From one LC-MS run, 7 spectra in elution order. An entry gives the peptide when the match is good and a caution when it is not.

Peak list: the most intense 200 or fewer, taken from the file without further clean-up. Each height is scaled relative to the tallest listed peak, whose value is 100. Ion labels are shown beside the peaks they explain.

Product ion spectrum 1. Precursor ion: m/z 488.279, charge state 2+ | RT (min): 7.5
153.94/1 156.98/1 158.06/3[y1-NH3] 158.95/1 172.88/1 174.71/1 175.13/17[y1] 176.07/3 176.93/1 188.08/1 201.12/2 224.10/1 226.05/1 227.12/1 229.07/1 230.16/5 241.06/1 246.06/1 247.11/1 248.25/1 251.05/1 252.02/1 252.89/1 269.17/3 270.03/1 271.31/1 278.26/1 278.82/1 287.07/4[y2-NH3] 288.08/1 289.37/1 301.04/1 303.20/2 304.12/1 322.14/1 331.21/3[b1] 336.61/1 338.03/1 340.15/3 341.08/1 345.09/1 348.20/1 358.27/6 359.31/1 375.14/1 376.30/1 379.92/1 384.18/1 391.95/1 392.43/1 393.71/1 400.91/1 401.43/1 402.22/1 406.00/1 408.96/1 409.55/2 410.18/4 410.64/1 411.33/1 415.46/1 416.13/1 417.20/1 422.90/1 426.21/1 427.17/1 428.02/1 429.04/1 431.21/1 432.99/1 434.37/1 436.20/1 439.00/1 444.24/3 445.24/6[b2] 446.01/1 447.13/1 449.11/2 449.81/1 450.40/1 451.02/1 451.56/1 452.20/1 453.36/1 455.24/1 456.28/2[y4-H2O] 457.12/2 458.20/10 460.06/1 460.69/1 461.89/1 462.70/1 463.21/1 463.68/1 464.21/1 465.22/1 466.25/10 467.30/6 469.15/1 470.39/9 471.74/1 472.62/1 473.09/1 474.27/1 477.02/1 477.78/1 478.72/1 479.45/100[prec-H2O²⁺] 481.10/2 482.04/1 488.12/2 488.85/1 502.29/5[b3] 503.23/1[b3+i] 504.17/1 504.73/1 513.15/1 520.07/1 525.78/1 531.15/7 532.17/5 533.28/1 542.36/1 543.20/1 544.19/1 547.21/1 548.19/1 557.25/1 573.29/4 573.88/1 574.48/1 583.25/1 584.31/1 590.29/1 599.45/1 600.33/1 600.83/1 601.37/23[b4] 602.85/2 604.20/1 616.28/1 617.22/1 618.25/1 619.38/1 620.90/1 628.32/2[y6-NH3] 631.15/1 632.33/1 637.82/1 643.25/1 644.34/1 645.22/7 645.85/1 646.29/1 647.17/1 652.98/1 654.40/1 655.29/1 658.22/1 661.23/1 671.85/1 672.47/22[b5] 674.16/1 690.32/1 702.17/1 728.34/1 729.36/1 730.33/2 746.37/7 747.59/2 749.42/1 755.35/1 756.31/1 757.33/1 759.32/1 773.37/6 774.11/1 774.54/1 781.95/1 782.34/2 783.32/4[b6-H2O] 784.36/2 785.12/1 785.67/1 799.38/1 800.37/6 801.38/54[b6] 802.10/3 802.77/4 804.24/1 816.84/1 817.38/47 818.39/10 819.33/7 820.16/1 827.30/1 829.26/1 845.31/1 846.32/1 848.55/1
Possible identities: {"(+229.16)-TNGVAER": 0.90}
Matched intensity: 46%
Residues the ladder does not order: none

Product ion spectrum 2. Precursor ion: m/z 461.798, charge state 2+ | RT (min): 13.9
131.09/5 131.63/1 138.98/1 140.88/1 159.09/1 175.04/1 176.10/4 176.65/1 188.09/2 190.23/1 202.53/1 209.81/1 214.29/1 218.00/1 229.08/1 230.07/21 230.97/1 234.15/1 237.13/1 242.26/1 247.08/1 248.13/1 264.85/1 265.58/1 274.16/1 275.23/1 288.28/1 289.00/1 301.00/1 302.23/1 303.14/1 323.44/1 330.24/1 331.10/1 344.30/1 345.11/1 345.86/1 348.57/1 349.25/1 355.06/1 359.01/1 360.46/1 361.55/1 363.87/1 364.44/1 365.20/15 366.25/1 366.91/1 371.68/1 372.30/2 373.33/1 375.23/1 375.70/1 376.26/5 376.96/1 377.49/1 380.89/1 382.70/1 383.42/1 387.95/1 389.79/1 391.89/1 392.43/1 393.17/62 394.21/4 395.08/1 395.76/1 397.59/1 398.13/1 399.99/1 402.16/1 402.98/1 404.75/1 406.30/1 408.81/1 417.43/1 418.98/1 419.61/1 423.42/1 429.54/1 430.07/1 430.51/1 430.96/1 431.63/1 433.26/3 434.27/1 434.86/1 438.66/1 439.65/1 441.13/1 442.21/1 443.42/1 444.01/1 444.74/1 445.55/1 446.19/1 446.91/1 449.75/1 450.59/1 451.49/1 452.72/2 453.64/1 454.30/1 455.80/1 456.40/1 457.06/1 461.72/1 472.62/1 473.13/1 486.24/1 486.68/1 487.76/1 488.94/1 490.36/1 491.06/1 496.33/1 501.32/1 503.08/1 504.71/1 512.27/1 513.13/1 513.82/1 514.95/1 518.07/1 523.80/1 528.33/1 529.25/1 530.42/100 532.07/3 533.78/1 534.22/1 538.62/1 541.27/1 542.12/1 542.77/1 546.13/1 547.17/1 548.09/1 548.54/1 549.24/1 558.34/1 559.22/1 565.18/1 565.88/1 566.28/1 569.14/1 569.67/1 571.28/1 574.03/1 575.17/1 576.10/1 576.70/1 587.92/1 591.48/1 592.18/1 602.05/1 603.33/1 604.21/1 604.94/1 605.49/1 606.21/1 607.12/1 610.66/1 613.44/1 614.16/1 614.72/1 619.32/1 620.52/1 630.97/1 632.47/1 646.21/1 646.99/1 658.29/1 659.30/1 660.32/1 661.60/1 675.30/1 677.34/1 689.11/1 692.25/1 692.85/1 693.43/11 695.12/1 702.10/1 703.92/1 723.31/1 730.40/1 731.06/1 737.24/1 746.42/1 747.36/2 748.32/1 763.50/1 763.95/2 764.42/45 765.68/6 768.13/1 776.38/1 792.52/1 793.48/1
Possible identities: no peptide assigned

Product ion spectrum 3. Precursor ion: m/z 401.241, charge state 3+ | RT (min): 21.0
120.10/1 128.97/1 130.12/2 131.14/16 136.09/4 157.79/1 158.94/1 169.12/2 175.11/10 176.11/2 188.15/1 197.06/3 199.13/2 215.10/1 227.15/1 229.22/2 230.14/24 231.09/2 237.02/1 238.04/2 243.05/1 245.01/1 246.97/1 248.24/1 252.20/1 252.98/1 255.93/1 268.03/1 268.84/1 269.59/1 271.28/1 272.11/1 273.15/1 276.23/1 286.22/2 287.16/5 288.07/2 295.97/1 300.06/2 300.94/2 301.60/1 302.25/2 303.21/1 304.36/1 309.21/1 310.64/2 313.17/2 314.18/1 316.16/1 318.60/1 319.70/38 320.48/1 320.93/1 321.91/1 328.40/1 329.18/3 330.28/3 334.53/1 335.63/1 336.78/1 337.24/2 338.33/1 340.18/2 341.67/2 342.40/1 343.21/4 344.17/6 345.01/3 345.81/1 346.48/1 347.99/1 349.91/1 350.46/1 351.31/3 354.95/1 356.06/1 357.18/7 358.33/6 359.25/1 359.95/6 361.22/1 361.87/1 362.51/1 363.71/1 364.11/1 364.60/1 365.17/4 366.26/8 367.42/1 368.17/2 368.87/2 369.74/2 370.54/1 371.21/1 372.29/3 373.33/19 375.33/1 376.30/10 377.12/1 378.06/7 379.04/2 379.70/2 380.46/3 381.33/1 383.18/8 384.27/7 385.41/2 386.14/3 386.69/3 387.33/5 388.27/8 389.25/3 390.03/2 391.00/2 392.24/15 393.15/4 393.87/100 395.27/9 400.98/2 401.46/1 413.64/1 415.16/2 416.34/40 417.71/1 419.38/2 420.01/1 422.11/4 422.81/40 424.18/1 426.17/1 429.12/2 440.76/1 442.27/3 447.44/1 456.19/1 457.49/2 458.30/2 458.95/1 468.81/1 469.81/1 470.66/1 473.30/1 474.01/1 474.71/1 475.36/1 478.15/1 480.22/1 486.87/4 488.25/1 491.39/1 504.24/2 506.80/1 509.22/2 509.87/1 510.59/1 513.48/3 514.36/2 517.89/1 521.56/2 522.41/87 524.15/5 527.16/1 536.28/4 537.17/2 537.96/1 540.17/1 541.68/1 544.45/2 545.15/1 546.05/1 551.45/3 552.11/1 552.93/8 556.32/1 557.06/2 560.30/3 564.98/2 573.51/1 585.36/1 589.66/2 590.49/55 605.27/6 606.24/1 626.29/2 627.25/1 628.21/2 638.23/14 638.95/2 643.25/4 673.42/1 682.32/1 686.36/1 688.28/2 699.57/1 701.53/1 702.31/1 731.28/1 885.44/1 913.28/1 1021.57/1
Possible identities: unassigned

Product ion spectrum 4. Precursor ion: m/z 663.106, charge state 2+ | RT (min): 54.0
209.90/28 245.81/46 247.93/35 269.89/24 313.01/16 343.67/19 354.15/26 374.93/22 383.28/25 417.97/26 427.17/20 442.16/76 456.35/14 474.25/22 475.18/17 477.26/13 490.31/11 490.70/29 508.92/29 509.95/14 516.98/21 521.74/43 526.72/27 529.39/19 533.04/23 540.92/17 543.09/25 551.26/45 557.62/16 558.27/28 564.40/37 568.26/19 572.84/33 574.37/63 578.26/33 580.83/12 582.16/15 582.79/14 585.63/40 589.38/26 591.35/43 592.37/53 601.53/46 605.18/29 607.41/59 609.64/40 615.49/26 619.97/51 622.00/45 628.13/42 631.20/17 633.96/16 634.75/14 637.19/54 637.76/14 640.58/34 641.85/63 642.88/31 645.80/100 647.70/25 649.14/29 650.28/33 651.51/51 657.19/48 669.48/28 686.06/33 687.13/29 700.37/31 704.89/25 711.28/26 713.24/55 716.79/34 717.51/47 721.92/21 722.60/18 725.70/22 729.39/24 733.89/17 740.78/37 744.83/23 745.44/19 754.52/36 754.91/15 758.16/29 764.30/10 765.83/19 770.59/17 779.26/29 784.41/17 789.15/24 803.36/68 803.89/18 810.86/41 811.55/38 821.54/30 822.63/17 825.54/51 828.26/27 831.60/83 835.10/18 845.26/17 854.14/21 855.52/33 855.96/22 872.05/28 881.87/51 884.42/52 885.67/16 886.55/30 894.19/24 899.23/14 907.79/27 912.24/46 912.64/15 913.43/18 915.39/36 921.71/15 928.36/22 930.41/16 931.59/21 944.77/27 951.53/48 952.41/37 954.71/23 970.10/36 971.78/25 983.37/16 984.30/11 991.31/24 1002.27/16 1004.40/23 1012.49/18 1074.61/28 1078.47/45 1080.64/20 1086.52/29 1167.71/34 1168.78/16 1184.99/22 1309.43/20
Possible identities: not identified

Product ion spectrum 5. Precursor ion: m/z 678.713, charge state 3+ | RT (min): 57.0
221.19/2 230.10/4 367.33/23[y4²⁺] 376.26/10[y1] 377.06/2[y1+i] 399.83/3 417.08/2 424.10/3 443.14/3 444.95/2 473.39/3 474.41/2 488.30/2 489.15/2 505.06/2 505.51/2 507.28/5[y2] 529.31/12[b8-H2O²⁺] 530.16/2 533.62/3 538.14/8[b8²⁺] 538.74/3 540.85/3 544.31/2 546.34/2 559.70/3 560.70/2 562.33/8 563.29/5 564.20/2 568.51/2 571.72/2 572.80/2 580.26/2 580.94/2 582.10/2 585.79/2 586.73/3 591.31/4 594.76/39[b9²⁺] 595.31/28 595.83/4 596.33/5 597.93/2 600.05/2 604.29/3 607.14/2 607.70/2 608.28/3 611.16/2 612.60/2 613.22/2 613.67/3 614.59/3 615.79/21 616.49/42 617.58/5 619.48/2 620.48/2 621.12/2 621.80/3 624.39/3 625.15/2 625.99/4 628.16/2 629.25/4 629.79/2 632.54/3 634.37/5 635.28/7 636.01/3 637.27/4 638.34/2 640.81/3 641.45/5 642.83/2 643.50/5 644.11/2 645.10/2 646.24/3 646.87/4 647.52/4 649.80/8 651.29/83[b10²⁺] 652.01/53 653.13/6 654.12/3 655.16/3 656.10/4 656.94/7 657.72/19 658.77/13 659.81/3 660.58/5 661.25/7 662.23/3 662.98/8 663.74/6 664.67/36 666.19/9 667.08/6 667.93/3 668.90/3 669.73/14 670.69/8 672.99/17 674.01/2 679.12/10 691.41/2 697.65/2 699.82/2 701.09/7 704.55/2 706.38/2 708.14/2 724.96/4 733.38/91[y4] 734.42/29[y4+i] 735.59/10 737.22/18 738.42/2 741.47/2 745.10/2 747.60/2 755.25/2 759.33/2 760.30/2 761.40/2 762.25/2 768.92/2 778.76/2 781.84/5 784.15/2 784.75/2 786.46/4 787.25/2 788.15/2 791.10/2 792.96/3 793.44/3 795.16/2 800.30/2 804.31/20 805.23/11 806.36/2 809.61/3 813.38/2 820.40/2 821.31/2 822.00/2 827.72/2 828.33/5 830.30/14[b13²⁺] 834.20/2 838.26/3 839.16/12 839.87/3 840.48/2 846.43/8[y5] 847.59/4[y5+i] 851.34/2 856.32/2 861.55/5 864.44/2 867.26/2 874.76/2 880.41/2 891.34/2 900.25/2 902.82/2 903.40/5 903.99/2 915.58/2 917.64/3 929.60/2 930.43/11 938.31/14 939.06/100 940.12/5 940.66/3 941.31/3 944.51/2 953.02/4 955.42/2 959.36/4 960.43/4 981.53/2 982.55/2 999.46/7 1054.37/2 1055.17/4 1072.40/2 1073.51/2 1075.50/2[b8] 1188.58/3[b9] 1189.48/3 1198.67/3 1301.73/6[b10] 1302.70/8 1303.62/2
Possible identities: {"(+229.16)-SNIQC(+57.02)GSVLLPEMK(+229.16)": 0.65, "another sequence or form": 0.35}

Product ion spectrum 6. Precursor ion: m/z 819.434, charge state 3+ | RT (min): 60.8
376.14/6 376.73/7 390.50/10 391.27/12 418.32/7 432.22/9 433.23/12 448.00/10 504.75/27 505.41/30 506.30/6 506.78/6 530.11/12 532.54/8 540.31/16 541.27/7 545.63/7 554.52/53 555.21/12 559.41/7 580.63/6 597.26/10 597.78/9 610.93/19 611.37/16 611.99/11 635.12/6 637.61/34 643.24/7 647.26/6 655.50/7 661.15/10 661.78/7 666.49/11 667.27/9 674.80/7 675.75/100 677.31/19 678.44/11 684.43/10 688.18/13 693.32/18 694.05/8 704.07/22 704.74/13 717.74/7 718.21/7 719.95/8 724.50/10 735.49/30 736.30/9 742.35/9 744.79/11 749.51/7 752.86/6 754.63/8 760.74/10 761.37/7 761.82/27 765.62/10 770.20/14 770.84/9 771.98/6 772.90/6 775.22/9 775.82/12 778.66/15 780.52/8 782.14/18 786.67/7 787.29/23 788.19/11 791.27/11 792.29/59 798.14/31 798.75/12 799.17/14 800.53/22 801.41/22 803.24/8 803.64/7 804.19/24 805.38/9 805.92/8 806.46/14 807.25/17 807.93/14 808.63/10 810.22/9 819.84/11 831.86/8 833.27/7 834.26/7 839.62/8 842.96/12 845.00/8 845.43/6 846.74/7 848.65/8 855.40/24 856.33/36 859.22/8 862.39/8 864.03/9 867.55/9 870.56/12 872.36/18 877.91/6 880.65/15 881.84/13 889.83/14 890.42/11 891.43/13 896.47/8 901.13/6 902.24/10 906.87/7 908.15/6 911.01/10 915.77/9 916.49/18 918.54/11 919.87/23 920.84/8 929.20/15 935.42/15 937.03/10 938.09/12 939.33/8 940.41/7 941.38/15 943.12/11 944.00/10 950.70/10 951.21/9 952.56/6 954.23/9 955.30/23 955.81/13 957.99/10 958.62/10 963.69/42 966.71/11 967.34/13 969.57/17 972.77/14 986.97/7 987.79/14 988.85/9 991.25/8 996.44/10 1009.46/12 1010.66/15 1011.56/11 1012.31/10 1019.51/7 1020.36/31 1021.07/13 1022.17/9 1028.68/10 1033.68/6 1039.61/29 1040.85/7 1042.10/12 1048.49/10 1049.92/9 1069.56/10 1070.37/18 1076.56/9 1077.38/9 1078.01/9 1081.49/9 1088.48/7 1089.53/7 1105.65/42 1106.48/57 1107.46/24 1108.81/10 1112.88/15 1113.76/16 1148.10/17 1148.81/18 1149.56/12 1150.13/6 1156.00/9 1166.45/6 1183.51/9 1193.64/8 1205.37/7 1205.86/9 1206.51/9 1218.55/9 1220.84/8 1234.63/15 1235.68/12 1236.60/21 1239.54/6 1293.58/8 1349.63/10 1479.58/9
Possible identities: unassigned

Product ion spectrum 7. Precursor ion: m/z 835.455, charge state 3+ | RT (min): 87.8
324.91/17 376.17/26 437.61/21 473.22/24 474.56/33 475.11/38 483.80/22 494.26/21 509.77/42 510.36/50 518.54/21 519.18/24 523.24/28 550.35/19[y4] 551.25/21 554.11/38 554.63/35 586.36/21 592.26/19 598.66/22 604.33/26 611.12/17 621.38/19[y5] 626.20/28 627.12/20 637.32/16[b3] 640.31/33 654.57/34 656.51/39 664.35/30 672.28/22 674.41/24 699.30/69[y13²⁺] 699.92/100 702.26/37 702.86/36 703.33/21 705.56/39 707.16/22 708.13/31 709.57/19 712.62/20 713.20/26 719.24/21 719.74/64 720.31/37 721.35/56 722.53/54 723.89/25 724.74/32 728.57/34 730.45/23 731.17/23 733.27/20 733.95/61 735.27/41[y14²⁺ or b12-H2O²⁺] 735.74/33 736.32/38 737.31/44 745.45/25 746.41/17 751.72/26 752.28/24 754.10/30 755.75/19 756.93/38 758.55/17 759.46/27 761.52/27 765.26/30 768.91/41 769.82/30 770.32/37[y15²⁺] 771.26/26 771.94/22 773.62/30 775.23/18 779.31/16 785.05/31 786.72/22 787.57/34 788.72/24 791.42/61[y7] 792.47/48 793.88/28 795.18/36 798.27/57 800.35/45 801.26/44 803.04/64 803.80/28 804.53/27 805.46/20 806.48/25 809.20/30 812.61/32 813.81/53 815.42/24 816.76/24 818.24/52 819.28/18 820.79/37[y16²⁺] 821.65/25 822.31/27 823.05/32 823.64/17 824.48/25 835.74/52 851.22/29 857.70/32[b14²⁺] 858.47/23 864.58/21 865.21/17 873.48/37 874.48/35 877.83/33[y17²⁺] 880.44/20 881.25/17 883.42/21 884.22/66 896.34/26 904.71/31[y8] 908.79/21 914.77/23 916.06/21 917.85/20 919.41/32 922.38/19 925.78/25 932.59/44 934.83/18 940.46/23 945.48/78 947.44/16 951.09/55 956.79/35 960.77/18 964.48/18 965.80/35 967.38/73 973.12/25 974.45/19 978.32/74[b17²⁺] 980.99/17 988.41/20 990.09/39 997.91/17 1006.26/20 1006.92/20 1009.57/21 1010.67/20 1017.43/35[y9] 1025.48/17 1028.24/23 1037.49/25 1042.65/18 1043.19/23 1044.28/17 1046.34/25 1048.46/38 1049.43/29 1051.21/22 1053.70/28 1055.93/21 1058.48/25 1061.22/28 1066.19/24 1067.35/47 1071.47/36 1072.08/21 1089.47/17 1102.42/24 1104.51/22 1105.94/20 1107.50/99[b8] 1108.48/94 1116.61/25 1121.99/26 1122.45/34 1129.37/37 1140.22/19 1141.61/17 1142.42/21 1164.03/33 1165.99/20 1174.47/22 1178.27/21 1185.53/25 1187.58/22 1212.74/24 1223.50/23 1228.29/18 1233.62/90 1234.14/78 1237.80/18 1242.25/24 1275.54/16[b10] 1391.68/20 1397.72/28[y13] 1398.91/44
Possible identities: {"(+229.16)-MFENITAAPADPILGLADLFR": 0.55, "another sequence or form": 0.45}

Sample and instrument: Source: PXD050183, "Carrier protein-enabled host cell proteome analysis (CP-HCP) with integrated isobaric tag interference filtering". Organism of origin: Escherichia coli. Conditions of this sample: strain: DH5-alpha; material: cell lysate digest; medium: LB broth. The peptides result from digestion with trypsin. MS2 spectra: CID, acquired on Orbitrap Fusion. Low-resolution MS/MS; allow 0.5 m/z on fragment masses.